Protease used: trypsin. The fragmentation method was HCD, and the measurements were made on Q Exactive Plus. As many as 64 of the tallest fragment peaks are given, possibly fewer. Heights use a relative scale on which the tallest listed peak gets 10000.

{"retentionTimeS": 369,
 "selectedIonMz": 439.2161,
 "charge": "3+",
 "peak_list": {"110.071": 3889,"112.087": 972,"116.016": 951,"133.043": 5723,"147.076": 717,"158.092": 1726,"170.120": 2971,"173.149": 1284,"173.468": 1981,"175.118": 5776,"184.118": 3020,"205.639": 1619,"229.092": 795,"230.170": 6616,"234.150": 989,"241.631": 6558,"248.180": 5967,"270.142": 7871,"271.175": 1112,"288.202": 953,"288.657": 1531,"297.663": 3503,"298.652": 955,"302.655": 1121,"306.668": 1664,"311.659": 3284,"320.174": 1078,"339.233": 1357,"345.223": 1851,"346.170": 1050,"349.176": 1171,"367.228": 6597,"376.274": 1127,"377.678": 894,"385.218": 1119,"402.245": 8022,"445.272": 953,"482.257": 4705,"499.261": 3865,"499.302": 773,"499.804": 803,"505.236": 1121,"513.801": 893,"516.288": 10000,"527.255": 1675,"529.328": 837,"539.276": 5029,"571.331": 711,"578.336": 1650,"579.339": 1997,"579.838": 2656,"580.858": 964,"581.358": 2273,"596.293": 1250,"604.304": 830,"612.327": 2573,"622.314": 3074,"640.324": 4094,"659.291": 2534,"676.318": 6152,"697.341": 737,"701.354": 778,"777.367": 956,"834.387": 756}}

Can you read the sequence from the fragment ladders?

The precursor at m/z 439.2161 with charge 3+ has a neutral mass of 1314.626 Da.

y series | from C-terminus | start H2O + H+ (19.018):
y1 175.118: +156.100 = R
y2 288.202: +113.084 = L/I
y3 345.223: +57.021 = G
y4 402.245: +57.022 = G
y5 516.288: +114.043 = N
y6 676.318: +160.030 = C(+57.02)
y7 777.367: +101.049 = T
y8 834.387: +57.020 = G
Mass difference, last y ion to MH+: 481.25 = perhaps D + H, after taking off the terminal +229.16 (order unknown)

b fragments, read from the N-terminus, starting with one proton (1.007):
b1 367.228: +366.221 = H with the terminal +229.16
b2 482.257: +115.029 = D
b3 539.276: +57.019 = G
b4 640.324: +101.048 = T

Calculated mass 1314.630 Da; matched peptide [TMT6plex]-HDGTC[Carbamidomethyl]NGGLR. Caveat: nothing in these steps tells L from I.

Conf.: near certain, 99%
Fragment matches: y5+ at 516.288, y4+ at 402.245, b3++ at 270.142, cleaved tag at 230.170, b1+ at 367.228, b2++ at 241.631, y6+ at 676.318, y1+ at 175.118, immonium C(cam) at 133.043, b3+ at 539.276, b2+ at 482.257, b4+ at 640.324, immonium H at 110.071, y5-NH3+ at 499.261, b4-H2O++ at 311.659, b4-H2O+ at 622.314, b1++ at 184.118, a4+ at 612.327, y6-NH3+ at 659.291, y3+ at 345.223, y1-NH3+ at 158.092, a1+ at 339.233, y4-NH3+ at 385.218, y2-NH3+ at 271.175, immonium R-NH3 at 112.087, y7+ at 777.367, y2+ at 288.202, int NGG at 229.092, y8+ at 834.387